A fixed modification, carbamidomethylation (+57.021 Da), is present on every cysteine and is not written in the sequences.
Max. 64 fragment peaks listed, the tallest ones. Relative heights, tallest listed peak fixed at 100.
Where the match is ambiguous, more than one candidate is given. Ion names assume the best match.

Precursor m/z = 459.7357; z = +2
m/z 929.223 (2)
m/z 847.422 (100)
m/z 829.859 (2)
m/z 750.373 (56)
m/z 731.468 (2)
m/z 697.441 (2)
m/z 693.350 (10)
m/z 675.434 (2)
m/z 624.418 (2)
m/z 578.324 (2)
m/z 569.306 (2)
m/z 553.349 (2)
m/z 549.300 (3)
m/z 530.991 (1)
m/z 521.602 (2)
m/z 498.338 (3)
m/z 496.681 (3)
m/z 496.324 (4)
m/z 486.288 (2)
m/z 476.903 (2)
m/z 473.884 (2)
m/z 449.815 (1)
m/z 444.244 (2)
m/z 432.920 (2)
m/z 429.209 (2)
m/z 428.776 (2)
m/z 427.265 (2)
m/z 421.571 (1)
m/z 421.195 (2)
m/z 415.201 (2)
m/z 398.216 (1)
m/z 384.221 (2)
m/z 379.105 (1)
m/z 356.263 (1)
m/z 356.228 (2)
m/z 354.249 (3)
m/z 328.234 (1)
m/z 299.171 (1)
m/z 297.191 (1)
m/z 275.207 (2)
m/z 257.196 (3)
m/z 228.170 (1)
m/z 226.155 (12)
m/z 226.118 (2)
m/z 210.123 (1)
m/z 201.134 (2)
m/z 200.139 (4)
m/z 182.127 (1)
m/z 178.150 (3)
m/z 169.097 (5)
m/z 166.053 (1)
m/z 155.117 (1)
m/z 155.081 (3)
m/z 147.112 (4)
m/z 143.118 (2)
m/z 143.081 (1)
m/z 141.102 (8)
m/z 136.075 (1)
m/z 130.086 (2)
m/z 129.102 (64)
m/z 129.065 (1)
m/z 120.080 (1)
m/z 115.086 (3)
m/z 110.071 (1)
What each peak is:
y5 549.300
y7 693.350
y8 750.373
y9 847.422
b2 169.097
b3 226.118
a2 141.102
int PG 155.081
Assignment: APGGSSRSSL
Est. probability: 90%
Elemental formula: C36H63N13O15 | Precursor mass error: +0.2 ppm | Cleavages seen: 4 of 9 | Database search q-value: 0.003 | Protein's organism: Homo sapiens | Observed mass: 917.457 Da

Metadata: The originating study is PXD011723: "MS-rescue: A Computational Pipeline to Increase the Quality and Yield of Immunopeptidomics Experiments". Organism(s): Homo sapiens. Prep note: protease digestion skipped. Instrument = Orbitrap Fusion Lumos.